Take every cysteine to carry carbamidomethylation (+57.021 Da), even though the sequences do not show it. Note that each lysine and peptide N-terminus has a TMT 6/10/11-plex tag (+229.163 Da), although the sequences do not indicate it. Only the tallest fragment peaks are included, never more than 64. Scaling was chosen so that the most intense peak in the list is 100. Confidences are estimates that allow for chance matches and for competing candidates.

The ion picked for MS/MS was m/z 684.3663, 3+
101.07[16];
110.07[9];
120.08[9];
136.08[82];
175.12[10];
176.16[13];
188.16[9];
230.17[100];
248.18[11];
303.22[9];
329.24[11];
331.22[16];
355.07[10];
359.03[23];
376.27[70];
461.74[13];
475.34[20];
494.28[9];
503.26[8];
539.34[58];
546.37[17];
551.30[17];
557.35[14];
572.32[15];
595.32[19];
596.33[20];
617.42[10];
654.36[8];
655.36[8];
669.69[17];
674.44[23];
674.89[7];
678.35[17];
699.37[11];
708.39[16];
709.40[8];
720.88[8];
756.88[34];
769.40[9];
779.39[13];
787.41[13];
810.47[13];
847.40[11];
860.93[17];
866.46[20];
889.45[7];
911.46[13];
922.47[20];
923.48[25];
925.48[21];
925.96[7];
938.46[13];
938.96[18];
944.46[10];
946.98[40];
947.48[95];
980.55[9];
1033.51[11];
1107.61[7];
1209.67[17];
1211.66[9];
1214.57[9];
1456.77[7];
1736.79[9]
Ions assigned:
101.07: imm Q
136.08: imm Y
230.17: cleaved tag
303.22: a1
331.22: b1
376.27: y1
494.28: b2
539.34: y2
595.32: b3
678.35: precursor-H2O^3
779.39: y12^2
847.40: y5
860.93: y13^2
866.46: b6
944.46: y6
1107.61: b8
1456.77: y11
Proposed peptide: TYTITGLQPGNDYK and a sodium ion in place of a proton (+21.982 Da), position not fixed by the fragments
Conf.: 90%
Source protein: Fibronectin (FN1, P11722)
Location: 1963-1976
Observed mass: 2050.077 Da

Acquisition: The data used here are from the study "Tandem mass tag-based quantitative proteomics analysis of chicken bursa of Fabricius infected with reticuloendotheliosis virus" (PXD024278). Material from Gallus gallus was analysed. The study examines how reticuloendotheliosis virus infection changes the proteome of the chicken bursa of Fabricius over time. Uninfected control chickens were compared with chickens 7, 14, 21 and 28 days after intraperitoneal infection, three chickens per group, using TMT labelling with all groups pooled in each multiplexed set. The sample: strain: specific-pathogen-free chicken; material: bursa of Fabricius; fraction: 5. Protein digestion was performed with trypsin. Acquisition details: instrument Q Exactive Plus, fragmentation HCD.